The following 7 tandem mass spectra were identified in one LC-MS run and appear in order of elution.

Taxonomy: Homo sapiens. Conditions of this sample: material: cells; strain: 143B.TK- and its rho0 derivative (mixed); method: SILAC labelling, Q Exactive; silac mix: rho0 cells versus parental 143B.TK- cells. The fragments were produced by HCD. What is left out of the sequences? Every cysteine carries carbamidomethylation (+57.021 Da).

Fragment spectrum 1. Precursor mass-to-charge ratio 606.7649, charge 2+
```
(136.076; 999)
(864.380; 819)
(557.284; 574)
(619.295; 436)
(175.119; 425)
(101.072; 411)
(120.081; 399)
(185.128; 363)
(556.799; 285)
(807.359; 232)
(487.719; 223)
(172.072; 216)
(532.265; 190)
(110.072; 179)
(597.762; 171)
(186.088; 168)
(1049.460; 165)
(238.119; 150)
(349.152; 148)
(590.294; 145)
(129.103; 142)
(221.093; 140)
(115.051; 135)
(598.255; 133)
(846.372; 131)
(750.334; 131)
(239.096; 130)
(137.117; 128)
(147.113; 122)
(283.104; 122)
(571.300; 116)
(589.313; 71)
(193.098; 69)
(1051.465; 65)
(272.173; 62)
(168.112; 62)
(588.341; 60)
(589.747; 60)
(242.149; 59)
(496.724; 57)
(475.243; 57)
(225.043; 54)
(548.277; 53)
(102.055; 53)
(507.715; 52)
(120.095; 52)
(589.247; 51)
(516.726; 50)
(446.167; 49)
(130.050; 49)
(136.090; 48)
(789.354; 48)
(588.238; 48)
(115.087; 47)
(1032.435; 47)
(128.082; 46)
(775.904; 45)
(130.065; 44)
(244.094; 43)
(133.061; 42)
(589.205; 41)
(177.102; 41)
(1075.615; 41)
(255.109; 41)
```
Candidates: {"YGQGGMSGGGWR": 0.99}
Fragment annotation:
- 175.12: y(1)
- 475.24: y(4)
- 532.27: y(5)
- 619.30: y(6)
- 750.33: y(7)
- 807.36: y(8)
- 864.38: y(9)
- 496.72: y(10)++
- 1049.46: y(11)
- 221.09: b(2)
- 349.15: b(3)
- 789.35: y(8)-H2O
- 846.37: y(9)-H2O
- 487.72: y(10)-H2O++
- 1032.44: y(11)-NH3
- 516.73: y(11)-NH3++
- 446.17: b(5)-NH3
- 193.10: a(2)
- 597.76: precursor-H2O++
- 598.26: precursor-NH3++
- 115.05: GG internal
- 172.07: GGG internal
- 186.09: GQ internal
- 101.07: immonium Q
- 136.08: immonium Y

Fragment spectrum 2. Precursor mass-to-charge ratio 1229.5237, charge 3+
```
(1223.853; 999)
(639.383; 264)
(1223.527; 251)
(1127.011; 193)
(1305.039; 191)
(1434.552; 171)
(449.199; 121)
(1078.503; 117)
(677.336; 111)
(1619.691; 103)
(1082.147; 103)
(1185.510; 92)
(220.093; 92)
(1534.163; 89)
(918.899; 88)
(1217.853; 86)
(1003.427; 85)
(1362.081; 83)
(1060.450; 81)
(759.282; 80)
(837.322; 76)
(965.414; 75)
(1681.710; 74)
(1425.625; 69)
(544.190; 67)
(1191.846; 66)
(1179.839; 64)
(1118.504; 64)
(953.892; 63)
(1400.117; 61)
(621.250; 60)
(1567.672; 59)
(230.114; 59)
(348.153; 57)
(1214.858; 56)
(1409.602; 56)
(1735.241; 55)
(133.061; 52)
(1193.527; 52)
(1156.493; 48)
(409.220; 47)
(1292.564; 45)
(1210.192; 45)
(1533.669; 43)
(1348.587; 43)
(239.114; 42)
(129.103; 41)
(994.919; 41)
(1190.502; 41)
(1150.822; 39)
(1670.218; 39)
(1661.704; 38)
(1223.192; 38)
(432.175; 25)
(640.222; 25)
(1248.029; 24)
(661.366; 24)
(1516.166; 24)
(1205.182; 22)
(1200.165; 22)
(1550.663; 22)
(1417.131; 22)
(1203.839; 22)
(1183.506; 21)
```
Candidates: {"[Gln->pyro-Glu]-QSEDTNTESKESDTKNEVNGTSEDIKSEGDTQSN": 0.99}
Fragment annotation:
- 133.06: y(1)
- 220.09: y(2)
- 348.15: y(3)
- 449.20: y(4)
- 621.25: y(6)
- 837.32: y(8)
- 965.41: y(9)
- 1078.50: y(10)
- 1193.53: y(11)
- 1409.60: y(13)
- 1567.67: y(15)
- 1681.71: y(16)
- 1127.01: y(21)++
- 1292.56: y(24)++
- 1400.12: y(26)++
- 544.19: b(5)
- 759.28: b(7)
- 1434.55: b(13)
- 953.89: b(17)++
- 1003.43: b(18)++
- 1060.45: b(19)++
- 1305.04: b(24)++
- 1425.63: b(26)++
- 1533.67: b(28)++
- 1619.69: b(30)++
- 1670.22: b(31)++
- 432.18: y(4)-NH3
- 1550.66: y(15)-NH3
- 1118.50: y(21)-NH3++
- 640.22: b(6)-H2O
- 994.92: b(18)-NH3++
- 1661.70: b(31)-NH3++
- 1223.53: precursor-H2O+++
- 1223.85: precursor-NH3+++
- 230.11: TQ internal
- 1534.16: b(28)++ 13C

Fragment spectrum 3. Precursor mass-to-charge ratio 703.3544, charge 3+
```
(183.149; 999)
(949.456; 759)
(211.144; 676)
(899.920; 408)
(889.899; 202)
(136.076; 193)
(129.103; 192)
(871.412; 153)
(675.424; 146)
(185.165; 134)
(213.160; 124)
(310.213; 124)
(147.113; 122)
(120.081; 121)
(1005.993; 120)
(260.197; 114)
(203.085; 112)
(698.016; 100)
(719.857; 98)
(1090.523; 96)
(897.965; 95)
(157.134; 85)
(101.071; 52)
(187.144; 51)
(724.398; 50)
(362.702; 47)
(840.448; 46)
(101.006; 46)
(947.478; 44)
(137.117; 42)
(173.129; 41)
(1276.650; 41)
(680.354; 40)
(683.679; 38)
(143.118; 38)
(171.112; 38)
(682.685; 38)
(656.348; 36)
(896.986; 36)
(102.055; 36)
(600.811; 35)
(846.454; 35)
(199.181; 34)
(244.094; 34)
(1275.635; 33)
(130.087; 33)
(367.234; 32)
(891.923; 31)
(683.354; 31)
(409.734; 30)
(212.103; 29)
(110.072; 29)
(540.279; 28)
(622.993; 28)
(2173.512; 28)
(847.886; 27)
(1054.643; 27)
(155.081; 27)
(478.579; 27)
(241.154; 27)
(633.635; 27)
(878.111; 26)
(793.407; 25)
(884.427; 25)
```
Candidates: {"PIVGSTDYGKDEDSAEALLK": 0.99}
Fragment annotation:
- 147.11: y(1)
- 260.20: y(2)
- 187.14: y(3)++
- 846.45: y(8)
- 1090.52: y(10)
- 1275.64: y(12)
- 719.86: y(13)++
- 871.41: y(16)++
- 899.92: y(17)++
- 949.46: y(18)++
- 1005.99: y(19)++
- 211.14: b(2)
- 310.21: b(3)
- 367.23: b(4)
- 129.10: y(1)-H2O
- 130.09: y(1)-NH3
- 600.81: y(11)-H2O++
- 183.15: a(2)
- 185.17: IV-CO internal
- 213.16: IV internal
- 102.06: immonium E
- 136.08: immonium Y

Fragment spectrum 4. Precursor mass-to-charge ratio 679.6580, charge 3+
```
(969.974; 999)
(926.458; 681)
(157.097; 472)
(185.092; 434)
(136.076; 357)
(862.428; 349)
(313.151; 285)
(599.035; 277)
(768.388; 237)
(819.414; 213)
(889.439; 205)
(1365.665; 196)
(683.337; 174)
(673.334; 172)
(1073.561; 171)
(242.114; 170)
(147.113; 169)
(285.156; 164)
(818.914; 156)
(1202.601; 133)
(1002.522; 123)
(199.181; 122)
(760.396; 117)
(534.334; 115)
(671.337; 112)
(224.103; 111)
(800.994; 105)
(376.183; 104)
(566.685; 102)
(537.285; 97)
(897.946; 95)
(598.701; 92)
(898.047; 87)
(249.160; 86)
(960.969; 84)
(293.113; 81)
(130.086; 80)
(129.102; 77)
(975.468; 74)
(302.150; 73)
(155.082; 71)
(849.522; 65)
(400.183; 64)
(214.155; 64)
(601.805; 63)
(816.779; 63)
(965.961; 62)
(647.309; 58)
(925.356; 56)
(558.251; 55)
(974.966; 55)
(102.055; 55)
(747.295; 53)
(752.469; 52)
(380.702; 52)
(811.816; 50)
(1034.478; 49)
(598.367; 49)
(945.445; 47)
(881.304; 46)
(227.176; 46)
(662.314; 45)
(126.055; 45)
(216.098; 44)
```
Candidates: {"PSGASTGIYEALELRDNDK at M+1": 0.90}
Fragment annotation:
- 147.11: y(1)
- 376.18: y(3)
- 647.31: y(5)
- 760.40: y(6)
- 380.70: y(6)++
- 889.44: y(7)
- 1002.52: y(8)
- 1073.56: y(9)
- 537.29: y(9)++
- 1202.60: y(10)
- 601.81: y(10)++
- 1365.67: y(11)
- 683.34: y(11)++
- 768.39: y(13)++
- 818.91: y(14)++
- 862.43: y(15)++
- 897.95: y(16)++
- 926.46: y(17)++
- 969.97: y(18)++
- 185.09: b(2)
- 242.11: b(3)
- 313.15: b(4)
- 400.18: b(5)
- 558.25: b(7)
- 671.34: b(8)
- 1034.48: b(11)
- 945.45: b(18)++
- 129.10: y(1)-H2O
- 130.09: y(1)-NH3
- 960.97: y(18)-H2O++
- 224.10: b(3)-H2O
- 157.10: a(2)
- 285.16: a(4)
- 673.33: precursor-H2O+++
- 216.10: SGA internal
- 293.11: YE internal
- 102.06: immonium E
- 136.08: immonium Y
- 819.41: y(14)++ 13C

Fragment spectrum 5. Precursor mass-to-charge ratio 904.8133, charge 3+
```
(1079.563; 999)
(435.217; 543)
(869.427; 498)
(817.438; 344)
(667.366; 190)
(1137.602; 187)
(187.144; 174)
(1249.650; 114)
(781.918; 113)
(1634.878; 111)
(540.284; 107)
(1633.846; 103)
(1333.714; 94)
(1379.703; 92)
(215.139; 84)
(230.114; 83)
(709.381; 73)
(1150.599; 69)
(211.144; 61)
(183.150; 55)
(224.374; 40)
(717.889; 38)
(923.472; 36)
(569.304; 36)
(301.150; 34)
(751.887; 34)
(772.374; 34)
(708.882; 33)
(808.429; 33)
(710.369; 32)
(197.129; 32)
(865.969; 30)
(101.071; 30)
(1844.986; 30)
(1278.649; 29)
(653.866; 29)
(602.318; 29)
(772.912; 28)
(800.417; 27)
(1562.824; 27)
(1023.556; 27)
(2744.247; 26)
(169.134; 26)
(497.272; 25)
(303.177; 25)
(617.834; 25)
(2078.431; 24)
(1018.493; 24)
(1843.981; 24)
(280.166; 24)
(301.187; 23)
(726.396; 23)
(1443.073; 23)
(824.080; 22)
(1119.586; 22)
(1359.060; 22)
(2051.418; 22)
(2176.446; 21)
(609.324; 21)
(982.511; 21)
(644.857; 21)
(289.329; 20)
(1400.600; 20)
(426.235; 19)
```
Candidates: {"TISGGSGPRPLNPVTQAPLPPGWEQR": 0.90}
Fragment annotation:
- 303.18: y(2)
- 772.37: y(6)
- 869.43: y(7)
- 435.22: y(7)++
- 982.51: y(8)
- 1079.56: y(9)
- 540.28: y(9)++
- 1150.60: y(10)
- 1278.65: y(11)
- 1379.70: y(12)
- 1249.65: y(24)++
- 215.14: b(2)
- 1023.56: b(11)
- 1137.60: b(12)
- 569.30: b(12)++
- 617.83: b(13)++
- 1333.71: b(14)
- 667.37: b(14)++
- 717.89: b(15)++
- 1562.82: b(16)
- 781.92: b(16)++
- 817.44: b(17)++
- 865.97: b(18)++
- 197.13: b(2)-H2O
- 1119.59: b(12)-H2O
- 609.32: b(13)-NH3++
- 708.88: b(15)-H2O++
- 709.38: b(15)-NH3++
- 772.91: b(16)-H2O++
- 808.43: b(17)-H2O++
- 187.14: a(2)
- 183.15: PL-CO internal
- 211.14: PL internal
- 230.11: TQ internal
- 301.15: TQA internal
- 426.24: PVTQ internal
- 497.27: PVTQA internal
- 101.07: immonium Q

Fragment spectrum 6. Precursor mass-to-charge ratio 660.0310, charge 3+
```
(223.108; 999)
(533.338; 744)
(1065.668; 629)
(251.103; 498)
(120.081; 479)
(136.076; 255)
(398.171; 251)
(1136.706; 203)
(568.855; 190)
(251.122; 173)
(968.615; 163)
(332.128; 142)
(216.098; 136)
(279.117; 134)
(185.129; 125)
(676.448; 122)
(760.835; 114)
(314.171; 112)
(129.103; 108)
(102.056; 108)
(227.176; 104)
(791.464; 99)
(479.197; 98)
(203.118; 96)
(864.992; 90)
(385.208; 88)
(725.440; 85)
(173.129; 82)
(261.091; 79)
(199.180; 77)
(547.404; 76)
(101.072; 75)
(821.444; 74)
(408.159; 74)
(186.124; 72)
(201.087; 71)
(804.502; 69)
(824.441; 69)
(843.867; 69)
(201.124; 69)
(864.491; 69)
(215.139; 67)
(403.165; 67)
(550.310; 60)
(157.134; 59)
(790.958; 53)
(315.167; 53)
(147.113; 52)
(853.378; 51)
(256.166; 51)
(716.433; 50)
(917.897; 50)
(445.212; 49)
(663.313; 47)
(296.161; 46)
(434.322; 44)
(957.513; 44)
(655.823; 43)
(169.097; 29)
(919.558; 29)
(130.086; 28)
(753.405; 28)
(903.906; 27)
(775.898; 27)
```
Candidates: {"SYFMEAIAPPLLQELKK": 0.90}
Fragment annotation:
- 147.11: y(1)
- 968.62: y(8)
- 1065.67: y(9)
- 533.34: y(9)++
- 1136.71: y(10)
- 568.86: y(10)++
- 725.44: y(13)++
- 790.96: y(14)++
- 864.49: y(15)++
- 251.10: b(2)
- 398.17: b(3)
- 129.10: y(1)-H2O
- 130.09: y(1)-NH3
- 716.43: y(13)-H2O++
- 223.11: a(2)
- 157.13: AI-CO internal
- 169.10: AP internal
- 185.13: AI internal
- 199.18: LL-CO internal
- 201.09: EA internal
- 227.18: LL internal
- 251.12: FM-CO internal
- 256.17: AIA internal
- 261.09: ME internal
- 279.12: FM internal
- 296.16: EAI-H2O internal
- 314.17: EAI internal
- 332.13: MEA internal
- 385.21: EAIA internal
- 408.16: FME internal
- 445.21: MEAI internal
- 479.20: FMEA internal
- 101.07: immonium Q
- 102.06: immonium E
- 120.08: immonium F
- 136.08: immonium Y
- 791.46: y(14)++ 13C
- 864.99: y(15)++ 13C

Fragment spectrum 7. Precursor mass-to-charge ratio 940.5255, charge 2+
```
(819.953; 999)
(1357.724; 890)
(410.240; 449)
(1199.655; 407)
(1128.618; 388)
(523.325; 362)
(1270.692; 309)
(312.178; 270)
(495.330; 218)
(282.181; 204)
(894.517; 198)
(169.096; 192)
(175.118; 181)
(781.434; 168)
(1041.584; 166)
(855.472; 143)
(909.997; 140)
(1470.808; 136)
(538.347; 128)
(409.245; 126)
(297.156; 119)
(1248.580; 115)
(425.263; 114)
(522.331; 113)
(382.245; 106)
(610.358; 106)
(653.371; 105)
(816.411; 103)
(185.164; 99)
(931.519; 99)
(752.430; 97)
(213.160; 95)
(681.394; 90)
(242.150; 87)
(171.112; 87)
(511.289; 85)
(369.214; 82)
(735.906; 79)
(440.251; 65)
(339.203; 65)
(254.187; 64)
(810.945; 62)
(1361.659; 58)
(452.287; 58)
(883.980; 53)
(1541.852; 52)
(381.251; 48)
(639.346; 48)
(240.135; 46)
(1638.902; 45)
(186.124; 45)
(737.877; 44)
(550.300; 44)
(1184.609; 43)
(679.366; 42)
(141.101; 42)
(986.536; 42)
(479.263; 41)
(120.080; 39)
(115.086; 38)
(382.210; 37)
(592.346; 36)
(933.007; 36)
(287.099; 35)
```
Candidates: {"LGAPAISAASFLQDLIHR": 0.99}
Fragment annotation:
- 175.12: y(1)
- 312.18: y(2)
- 425.26: y(3)
- 538.35: y(4)
- 653.37: y(5)
- 781.43: y(6)
- 894.52: y(7)
- 1041.58: y(8)
- 1128.62: y(9)
- 1199.66: y(10)
- 1270.69: y(11)
- 1357.72: y(12)
- 679.37: y(12)++
- 1470.81: y(13)
- 735.91: y(13)++
- 1541.85: y(14)
- 1638.90: y(15)
- 819.95: y(15)++
- 855.47: y(16)++
- 883.98: y(17)++
- 171.11: b(2)
- 242.15: b(3)
- 339.20: b(4)
- 410.24: b(5)
- 523.33: b(6)
- 610.36: b(7)
- 681.39: b(8)
- 752.43: b(9)
- 986.54: b(11)
- 810.95: y(15)-H2O++
- 592.35: b(7)-H2O
- 382.25: a(5)
- 495.33: a(6)
- 931.52: precursor-H2O++
- 141.10: AP-CO internal
- 169.10: AP internal
- 240.14: APA internal
- 282.18: PAI internal
- 297.16: GAPA internal
- 369.21: PAIS internal
- 440.25: PAISA internal
- 479.26: DLIH internal
- 511.29: PAISAA internal
- 120.08: immonium F